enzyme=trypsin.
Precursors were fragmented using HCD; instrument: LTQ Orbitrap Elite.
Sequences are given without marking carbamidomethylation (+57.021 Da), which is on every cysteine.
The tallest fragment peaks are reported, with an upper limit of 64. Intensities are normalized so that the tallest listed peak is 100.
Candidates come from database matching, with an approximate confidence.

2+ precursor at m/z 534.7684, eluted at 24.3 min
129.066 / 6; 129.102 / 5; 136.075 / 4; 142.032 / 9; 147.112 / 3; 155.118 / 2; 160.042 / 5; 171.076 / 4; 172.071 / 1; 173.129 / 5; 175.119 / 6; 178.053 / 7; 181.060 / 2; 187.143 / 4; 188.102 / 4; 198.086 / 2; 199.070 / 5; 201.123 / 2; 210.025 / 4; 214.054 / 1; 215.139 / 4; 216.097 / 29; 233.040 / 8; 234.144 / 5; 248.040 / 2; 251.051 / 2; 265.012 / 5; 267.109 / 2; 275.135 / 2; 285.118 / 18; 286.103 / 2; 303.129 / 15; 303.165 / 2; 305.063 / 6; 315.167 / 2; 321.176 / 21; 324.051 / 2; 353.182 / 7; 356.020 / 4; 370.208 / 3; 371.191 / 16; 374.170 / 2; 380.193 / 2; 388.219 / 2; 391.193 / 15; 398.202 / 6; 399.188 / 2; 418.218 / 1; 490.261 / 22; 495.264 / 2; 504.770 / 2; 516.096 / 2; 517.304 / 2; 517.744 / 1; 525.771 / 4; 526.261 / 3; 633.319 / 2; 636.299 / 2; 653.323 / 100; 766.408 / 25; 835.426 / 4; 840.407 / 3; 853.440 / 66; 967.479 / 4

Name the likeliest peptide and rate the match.
TNSIYVSER
Probability correct: 99%
Lower-ranked matches: none close

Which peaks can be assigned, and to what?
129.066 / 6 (unassigned); 129.102 / 5 (unassigned); 136.075 / 4 (immonium Y); 142.032 / 9 (unassigned); 147.112 / 3 (unassigned); 155.118 / 2 (unassigned); 160.042 / 5 (unassigned); 171.076 / 4 (unassigned); 172.071 / 1 (unassigned); 173.129 / 5 (internal SI-CO); 175.119 / 6 (y1); 178.053 / 7 (unassigned); 181.060 / 2 (unassigned); 187.143 / 4 (unassigned); 188.102 / 4 (a2); 198.086 / 2 (b2-H2O); 199.070 / 5 (b2-NH3); 201.123 / 2 (internal SI); 210.025 / 4 (unassigned); 214.054 / 1 (unassigned); 215.139 / 4 (unassigned); 216.097 / 29 (b2); 233.040 / 8 (unassigned); 234.144 / 5 (unassigned); 248.040 / 2 (unassigned); 251.051 / 2 (unassigned); 265.012 / 5 (unassigned); 267.109 / 2 (unassigned); 275.135 / 2 (a3); 285.118 / 18 (b3-H2O); 286.103 / 2 (b3-NH3); 303.129 / 15 (b3); 303.165 / 2 (unassigned); 305.063 / 6 (unassigned); 315.167 / 2 (internal NSI); 321.176 / 21 (unassigned); 324.051 / 2 (unassigned); 353.182 / 7 (unassigned); 356.020 / 4 (unassigned); 370.208 / 3 (unassigned); 371.191 / 16 (unassigned); 374.170 / 2 (y3-NH3); 380.193 / 2 (unassigned); 388.219 / 2 (unassigned); 391.193 / 15 (y3); 398.202 / 6 (b4-H2O); 399.188 / 2 (b4-NH3); 418.218 / 1 (y7-H2O^2+); 490.261 / 22 (y4); 495.264 / 2 (unassigned); 504.770 / 2 (unassigned); 516.096 / 2 (unassigned); 517.304 / 2 (unassigned); 517.744 / 1 (unassigned); 525.771 / 4 (unassigned); 526.261 / 3 (unassigned); 633.319 / 2 (unassigned); 636.299 / 2 (y5-NH3); 653.323 / 100 (y5); 766.408 / 25 (y6); 835.426 / 4 (y7-H2O); 840.407 / 3 (unassigned); 853.440 / 66 (y7); 967.479 / 4 (y8)